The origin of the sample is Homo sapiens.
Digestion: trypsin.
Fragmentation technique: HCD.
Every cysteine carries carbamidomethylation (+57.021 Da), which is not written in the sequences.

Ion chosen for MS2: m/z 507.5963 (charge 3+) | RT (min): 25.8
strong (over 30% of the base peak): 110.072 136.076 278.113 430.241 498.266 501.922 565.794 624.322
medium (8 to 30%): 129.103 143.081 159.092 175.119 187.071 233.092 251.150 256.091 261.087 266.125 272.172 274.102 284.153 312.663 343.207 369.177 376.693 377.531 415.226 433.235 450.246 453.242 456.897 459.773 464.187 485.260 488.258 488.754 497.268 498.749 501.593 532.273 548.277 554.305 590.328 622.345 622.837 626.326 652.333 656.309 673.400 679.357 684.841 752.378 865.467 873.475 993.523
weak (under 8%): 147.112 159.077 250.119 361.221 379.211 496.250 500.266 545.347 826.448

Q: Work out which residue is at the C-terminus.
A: Arginine [R].

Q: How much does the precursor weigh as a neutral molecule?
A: 1519.767 Da, where the mass equals 3 times (m/z − 1.00728).

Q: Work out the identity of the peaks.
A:
ion	m/z
y1	175.119
y2	272.172
y3	343.207
y4	430.241
y5++	284.153
y6	624.322
y6++	312.663
y7	752.378
y7++	376.693
y8	865.467
y8++	433.235
y9	993.523
y9++	497.268
y10++	565.794
y10+++	377.531
y11+++	415.226
y12++	679.357
y12+++	453.242
b2	278.113
b5	656.309
y9-H2O++	488.258
y9-NH3++	488.754
b2-NH3	261.087
a2	250.119
precursor-H2O+++	501.593
precursor-NH3+++	501.922
SA internal	159.077
LH internal	251.150
HQ internal	266.125
LHQ internal	379.211
Imm-H	110.072
Imm-Y	136.076

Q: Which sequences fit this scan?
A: YNLHQIQGHSAPR [99%]